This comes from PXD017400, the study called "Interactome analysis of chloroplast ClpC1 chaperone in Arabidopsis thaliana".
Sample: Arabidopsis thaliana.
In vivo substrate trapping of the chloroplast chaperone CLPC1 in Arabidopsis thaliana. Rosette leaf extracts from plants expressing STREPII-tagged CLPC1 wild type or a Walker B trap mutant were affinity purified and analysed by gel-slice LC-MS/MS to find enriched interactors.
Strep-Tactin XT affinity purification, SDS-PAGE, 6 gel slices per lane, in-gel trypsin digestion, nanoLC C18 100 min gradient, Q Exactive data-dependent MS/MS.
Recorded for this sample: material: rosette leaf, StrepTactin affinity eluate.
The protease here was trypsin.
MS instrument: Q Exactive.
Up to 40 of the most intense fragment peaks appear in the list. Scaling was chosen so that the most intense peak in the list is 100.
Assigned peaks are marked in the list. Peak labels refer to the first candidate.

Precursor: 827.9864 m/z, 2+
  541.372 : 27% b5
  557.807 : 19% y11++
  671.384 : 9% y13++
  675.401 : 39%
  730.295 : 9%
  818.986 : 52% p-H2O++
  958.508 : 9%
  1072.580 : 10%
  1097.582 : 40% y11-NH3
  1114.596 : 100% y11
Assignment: ISLKVPAGVDSGSRLR, probability 0.60; or other, probability 0.40